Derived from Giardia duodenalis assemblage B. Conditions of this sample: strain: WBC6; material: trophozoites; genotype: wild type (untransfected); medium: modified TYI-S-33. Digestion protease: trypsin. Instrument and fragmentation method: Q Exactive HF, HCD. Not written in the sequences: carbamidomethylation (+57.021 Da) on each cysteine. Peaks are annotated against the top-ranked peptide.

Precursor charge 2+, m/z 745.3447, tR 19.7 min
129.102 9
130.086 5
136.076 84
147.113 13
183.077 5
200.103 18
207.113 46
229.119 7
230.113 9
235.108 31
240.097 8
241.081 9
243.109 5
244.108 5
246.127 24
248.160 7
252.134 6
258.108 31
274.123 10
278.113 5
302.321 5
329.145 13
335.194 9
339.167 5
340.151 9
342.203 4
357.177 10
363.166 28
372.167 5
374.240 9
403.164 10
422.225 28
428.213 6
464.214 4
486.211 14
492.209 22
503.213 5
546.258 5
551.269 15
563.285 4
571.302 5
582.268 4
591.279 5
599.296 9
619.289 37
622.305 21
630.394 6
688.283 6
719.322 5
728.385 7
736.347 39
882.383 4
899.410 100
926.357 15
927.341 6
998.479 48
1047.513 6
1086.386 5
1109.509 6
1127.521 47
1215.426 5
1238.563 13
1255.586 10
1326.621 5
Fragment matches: 147.113 is y1 +K, 248.160 is y2 +T, 335.194 is y3 +S, 422.225 is y4 +S, 551.269 is y5 +E, 622.305 is y6 +A, 736.347 is y7 +N, 899.410 is y8 +Y, 998.479 is y9 +V, 1127.521 is y10 +E, 1255.586 is y11 +Q, 1326.621 is y12 +A, 235.108 is b2 +YA, 363.166 is b3 +Q, 492.209 is b4 +E, 591.279 is b5 +V, 129.102 is y1-H2O, 130.086 is y1-NH3, 719.322 is y7-NH3, 882.383 is y8-NH3, 1109.509 is y10-H2O, 1238.563 is y11-NH3, 619.289 is y11-H2O^2, 207.113 is a2, 464.214 is a4, 563.285 is a5, 200.103 is int(AQ), 229.119 is int(EV), 230.113 is int(QE-CO), 240.097 is int(QE-H2O), 258.108 is int(QE), 278.113 is int(YN), 329.145 is int(AQE), 339.167 is int(QEV-H2O), 357.177 is int(QEV), 428.213 is int(AQEV), 136.076 is immonium Y
Potential peptides:
1. YAQEVYNAESSTK, probability 99%
Modifications: none; Chemical formula: C64H96N16O25; Precursor mass error: +1.1 ppm; Intensity explained: 79%; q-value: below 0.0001; Protein: Chaperone protein dnaJ (QR46_1968, A0A132NVG0); Residues: 106-118; Taxon: Giardia duodenalis; Measured neutral mass: 1488.675 Da; Stretches of unproven order: none
Probably co-isolated: CLECPSGCSMCK (2+, m/z 744.77): 274.123 is b2, 403.164 is b3, 926.357 is y8, 1086.386 is y9, 1215.426 is y10